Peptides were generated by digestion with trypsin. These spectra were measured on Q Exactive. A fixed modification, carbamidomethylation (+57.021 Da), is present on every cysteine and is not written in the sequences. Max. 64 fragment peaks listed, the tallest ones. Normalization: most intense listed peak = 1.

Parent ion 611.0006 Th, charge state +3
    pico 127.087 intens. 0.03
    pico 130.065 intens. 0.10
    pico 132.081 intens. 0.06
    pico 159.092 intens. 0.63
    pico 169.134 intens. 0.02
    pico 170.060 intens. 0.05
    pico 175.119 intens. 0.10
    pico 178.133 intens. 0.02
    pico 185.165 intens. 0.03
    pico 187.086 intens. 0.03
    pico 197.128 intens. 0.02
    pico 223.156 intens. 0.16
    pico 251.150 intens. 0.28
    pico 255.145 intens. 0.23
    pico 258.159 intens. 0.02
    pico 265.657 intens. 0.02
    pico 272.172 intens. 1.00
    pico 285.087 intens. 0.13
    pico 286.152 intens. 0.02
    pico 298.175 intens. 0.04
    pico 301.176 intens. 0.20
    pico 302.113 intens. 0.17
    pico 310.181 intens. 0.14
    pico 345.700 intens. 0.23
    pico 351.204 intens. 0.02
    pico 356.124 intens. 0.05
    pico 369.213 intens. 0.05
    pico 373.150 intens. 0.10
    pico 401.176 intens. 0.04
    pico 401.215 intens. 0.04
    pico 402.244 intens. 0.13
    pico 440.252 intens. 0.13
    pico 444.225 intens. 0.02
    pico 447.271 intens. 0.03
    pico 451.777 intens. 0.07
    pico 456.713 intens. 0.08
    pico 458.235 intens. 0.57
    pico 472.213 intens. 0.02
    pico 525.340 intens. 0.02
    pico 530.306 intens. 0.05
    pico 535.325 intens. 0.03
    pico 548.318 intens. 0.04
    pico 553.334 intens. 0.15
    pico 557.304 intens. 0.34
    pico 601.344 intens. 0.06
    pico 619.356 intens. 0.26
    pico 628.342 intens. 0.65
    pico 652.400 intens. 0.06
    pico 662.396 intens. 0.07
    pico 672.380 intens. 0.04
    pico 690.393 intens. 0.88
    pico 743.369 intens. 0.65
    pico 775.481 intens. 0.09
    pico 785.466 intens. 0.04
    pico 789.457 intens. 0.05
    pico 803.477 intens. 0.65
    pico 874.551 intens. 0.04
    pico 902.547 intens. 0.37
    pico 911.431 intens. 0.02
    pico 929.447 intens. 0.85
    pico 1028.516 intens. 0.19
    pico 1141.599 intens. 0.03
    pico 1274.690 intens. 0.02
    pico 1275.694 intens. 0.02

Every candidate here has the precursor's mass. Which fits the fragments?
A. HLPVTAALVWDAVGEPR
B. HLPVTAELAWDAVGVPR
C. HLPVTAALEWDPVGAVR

A, i.e. HLPVTAALVWDAVGEPR. How many b and y ions match? 22 for A, 7 for B and 12 for C.

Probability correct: 99%
Ion assignments:
159.092	imm W
169.134	internal-PV-CO
175.119	y1
197.128	internal-PV
223.156	a2
251.150	b2
255.145	y2-NH3
265.657	b5-H2O^2+
272.172	y2
298.175	internal-PVT
301.176	b6-H2O^2+
302.113	internal-WD
310.181	b6^2+
345.700	b7^2+
369.213	internal-PVTA
373.150	internal-WDA
401.215	y3
402.244	b8^2+
440.252	internal-PVTAA
447.271	b4
451.777	b9^2+
456.713	y8-NH3^2+
458.235	y4
530.306	b5-H2O
548.318	b5
553.334	internal-PVTAAL
557.304	y5
601.344	b6-H2O
619.356	b6
628.342	y6
662.396	a7
672.380	b7-H2O
690.393	b7
743.369	y7
775.481	a8
785.466	b8-H2O
803.477	b8
874.551	a9
902.547	b9
911.431	y8-H2O
929.447	y8
1028.516	y9
1141.599	y10
1274.690	b12
1275.694	b12 M+1